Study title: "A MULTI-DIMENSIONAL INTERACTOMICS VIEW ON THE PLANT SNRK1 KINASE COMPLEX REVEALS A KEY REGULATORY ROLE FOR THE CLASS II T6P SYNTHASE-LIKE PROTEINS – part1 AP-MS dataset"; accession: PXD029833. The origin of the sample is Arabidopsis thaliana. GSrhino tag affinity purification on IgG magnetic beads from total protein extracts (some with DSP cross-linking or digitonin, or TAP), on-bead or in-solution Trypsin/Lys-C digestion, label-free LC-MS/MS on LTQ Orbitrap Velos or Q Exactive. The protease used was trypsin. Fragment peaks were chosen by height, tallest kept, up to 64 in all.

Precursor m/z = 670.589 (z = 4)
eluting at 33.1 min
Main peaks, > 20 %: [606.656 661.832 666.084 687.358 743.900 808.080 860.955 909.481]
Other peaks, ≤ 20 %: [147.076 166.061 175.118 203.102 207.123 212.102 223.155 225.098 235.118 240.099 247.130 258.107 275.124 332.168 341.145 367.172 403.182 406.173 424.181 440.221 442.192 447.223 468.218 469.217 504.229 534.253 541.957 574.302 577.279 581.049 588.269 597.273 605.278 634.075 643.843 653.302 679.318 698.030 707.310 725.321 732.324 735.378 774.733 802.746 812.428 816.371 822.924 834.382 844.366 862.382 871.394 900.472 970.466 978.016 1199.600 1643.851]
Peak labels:
- y1 +R, 175.118
- y7, 732.324
- y12²⁺, 643.843
- y13²⁺ +S, 687.358
- y14²⁺ +I, 743.900
- y15²⁺ +H, 812.428
- y15³⁺, 541.957
- y16²⁺ +P, 860.955
- y16³⁺, 574.302
- y17²⁺ +P, 909.481
- y17³⁺, 606.656
- y18²⁺ +H, 978.016
- y19³⁺ +H, 698.030
- y21⁴⁺ +TQ, 581.049
- y22³⁺ +T, 808.080
- b2 +EQ, 258.107
- b6, 725.321
- b7 +H, 862.382
- b10²⁺ +PPH, 597.273
- y8-NH3, 871.394
- y9-NH3, 970.466
- y17-H2O²⁺, 900.472
- b2-H2O, 240.099
- b3-H2O, 341.145
- b4-H2O, 442.192
- b6-H2O, 707.310
- b7-H2O, 844.366
- a7, 834.382
- prec-H2O⁴⁺, 666.084
- internal TT, 203.102
- internal HP-CO, 207.123
- internal HP, 235.118
- internal HH-CO, 247.130
- internal HH, 275.124
- internal HPP, 332.168
- internal TQH, 367.172
- internal QHH, 403.182
- internal TTQH, 468.218
- internal TQHH, 504.229
Candidate: EQTTQHHPPHISSLVVRPSGSNDR
Estimated confidence: high
Formula: C112H179N39O38 | Bond coverage: 12 of 23 | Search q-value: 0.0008